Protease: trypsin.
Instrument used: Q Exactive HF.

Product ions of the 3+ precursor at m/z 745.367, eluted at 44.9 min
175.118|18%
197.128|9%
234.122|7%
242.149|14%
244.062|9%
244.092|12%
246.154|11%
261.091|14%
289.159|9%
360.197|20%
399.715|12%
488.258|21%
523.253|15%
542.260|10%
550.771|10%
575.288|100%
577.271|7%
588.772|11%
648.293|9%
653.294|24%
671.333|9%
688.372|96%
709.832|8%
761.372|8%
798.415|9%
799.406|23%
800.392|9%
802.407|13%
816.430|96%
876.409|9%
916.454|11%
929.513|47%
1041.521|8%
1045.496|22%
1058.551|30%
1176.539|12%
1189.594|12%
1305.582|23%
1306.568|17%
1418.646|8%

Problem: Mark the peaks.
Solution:
y1+ 175.118
int IQ 242.149
int NE 244.092
int ME 261.091
y2+ 289.159
y3+ 360.197
y7-H2O++ 399.715
y4+ 488.258
b9++ 523.253
y5+ 575.288
b10++ 588.772
b11++ 653.294
y6+ 688.372
b12++ 709.832
y7-H2O+ 798.415
y7-NH3+ 799.406
b7+ 802.407
y7+ 816.430
b8+ 916.454
y8+ 929.513
y9-NH3+ 1041.521
b9+ 1045.496
y9+ 1058.551
b10+ 1176.539
y10+ 1189.594
b11+ 1305.582
b12+ 1418.646

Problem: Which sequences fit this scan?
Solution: KKMEGDLNEMEIQLSQANR, high